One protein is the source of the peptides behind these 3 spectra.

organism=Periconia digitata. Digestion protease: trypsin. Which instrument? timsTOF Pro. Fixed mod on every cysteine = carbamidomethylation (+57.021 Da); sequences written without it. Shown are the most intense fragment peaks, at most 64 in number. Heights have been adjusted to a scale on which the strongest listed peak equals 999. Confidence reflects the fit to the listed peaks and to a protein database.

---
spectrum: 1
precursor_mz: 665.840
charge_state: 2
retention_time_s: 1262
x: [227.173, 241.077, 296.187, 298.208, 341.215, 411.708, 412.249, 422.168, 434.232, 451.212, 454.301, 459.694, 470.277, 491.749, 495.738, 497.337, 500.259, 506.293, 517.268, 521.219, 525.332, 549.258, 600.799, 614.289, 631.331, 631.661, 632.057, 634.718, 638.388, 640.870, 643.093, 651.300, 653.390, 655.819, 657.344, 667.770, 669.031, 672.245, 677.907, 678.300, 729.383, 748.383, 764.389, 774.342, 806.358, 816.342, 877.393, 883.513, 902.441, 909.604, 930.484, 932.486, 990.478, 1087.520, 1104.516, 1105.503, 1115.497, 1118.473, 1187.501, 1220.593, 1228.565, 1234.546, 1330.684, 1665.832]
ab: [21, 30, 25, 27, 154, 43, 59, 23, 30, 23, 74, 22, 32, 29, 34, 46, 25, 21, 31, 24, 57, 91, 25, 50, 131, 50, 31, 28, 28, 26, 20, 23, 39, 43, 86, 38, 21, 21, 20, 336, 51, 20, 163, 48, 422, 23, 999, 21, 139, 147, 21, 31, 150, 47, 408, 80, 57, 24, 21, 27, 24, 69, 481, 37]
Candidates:
* LLNIAQESESAR (99%)
Fragment matches: b2 at 227.173, b3 at 341.215, internal-LNIA at 412.249, b4 at 454.301, y9²⁺ at 495.738, a5 at 497.337, b5 at 525.332, y5 at 549.258, b6 at 653.390, y6 at 678.300, y7 at 806.358, y8 at 877.393, y9 at 990.478, y10 at 1104.516, precursor at 1330.684

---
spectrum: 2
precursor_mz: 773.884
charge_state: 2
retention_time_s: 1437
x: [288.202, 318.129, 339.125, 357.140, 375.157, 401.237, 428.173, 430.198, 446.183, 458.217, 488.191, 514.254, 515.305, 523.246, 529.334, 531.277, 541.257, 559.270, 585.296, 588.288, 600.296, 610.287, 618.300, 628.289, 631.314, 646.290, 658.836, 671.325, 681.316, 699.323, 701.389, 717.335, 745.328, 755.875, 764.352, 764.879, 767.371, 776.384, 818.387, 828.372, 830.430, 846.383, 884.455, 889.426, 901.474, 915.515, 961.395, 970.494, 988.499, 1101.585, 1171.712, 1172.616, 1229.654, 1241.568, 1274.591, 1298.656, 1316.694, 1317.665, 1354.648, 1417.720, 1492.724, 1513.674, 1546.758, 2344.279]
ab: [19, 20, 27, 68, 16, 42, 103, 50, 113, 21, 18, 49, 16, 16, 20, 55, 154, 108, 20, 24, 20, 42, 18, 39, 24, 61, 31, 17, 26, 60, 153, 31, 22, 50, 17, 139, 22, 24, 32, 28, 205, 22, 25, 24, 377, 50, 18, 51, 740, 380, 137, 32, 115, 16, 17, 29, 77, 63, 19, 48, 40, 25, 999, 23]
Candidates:
* ETSGALSAEDGQLIR (99%)
Fragment matches: y2 at 288.202, b3 at 318.129, b4-H2O at 357.140, b4 at 375.157, b5-H2O at 428.173, b5 at 446.183, y4 at 529.334, a6 at 531.277, b6-H2O at 541.257, b6 at 559.270, b7-H2O at 628.289, b7 at 646.290, y13²⁺ at 658.836, b8-H2O at 699.323, y6 at 701.389, b8 at 717.335, precursor-H2O²⁺ at 764.879, a9 at 818.387, b9-H2O at 828.372, y7 at 830.430, b9 at 846.383, y8-NH3 at 884.455, y8 at 901.474, b10 at 961.395, y9-H2O at 970.494, y9 at 988.499, y10 at 1101.585, y11 at 1172.616, y12 at 1229.654, b13-H2O at 1241.568, y13-H2O at 1298.656, y13 at 1316.694, b14-H2O at 1354.648, y14 at 1417.720, precursor at 1546.758

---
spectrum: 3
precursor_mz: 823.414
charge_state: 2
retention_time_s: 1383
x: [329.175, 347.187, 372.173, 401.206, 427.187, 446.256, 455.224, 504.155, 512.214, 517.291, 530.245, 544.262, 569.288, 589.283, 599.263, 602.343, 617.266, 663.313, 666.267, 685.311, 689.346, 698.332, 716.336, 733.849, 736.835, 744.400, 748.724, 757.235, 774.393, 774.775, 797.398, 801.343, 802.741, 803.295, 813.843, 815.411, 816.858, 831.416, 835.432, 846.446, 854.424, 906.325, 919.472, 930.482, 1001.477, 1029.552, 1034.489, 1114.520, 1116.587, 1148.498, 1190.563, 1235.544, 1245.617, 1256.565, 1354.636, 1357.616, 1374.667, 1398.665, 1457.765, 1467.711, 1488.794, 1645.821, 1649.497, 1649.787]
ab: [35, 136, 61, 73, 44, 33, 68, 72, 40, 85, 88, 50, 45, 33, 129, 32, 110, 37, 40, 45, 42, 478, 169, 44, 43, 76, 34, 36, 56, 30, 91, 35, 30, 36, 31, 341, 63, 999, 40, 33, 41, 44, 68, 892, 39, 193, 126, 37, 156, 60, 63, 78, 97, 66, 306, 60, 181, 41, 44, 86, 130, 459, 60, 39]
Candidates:
* SAIEESVVGEQAVEAK (99%)
Fragment matches: y3-H2O at 329.175, y3 at 347.187, internal-IEE at 372.173, b4 at 401.206, y4 at 446.256, y5 at 517.291, b5 at 530.245, a6 at 589.283, b6-H2O at 599.263, b6 at 617.266, b7-H2O at 698.332, b7 at 716.336, y7 at 774.393, b8-H2O at 797.398, b8 at 815.411, y8 at 831.416, b9-H2O at 854.424, y9 at 930.482, b10 at 1001.477, y10 at 1029.552, y11 at 1116.587, y12 at 1245.617, y13-NH3 at 1357.616, y13 at 1374.667, precursor at 1645.821

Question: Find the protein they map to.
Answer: Cap binding protein (PDIGIT_LOCUS6274, A0A9W4UE49).

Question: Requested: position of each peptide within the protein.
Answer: LLNIAQESESAR (814-825), ETSGALSAEDGQLIR (953-967), SAIEESVVGEQAVEAK (981-996).

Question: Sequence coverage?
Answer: Coverage: 43 of 1030 residues, 4%.